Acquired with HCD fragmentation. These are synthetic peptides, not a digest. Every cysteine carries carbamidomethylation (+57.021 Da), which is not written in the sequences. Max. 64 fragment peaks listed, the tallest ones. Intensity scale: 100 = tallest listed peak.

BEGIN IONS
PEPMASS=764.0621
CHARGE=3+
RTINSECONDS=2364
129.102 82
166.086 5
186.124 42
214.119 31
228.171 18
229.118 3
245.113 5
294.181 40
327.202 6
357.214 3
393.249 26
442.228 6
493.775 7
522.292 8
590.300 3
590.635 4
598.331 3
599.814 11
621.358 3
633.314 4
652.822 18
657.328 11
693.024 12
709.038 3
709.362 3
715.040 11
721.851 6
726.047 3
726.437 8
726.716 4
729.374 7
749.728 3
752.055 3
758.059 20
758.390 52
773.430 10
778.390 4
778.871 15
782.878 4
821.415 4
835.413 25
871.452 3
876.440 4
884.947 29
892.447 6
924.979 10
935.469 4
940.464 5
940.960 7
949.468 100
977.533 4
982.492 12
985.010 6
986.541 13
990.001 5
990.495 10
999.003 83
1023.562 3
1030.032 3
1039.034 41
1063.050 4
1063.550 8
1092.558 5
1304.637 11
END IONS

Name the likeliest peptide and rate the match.
NVIDRKPYPDDENLVEVKF, secure

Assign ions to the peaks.
166.09 y(1)
186.12 a(2)
214.12 b(2)
228.17 internal VK
229.12 internal ID
294.18 y(2)
327.20 b(3)
357.21 internal EVK
393.25 y(3)
442.23 b(4)
493.78 b(8)++
522.29 y(4)
598.33 b(5)
599.81 b(10)++
621.36 y(5)
652.82 y(11)++
657.33 b(11)++
693.02 y(17)+++
721.85 b(12)++
726.05 y(18)+++
758.06 p-H2O+++
758.39 p-NH3+++
778.87 b(13)++
782.88 y(13)++
835.41 b(14)++
876.44 b(15)-NH3++
884.95 b(15)++
924.98 y(15)++
940.46 b(16)-H2O++
940.96 b(16)-NH3++
949.47 b(16)++
977.53 y(8)
982.49 y(16)++
986.54 b(8)
990.00 b(17)-H2O++
990.50 b(17)-NH3++
999.00 b(17)++
1030.03 y(17)-H2O++
1039.03 y(17)++
1063.05 b(18)++
1063.55 b(18)++ isotope
1092.56 y(9)
1304.64 y(11)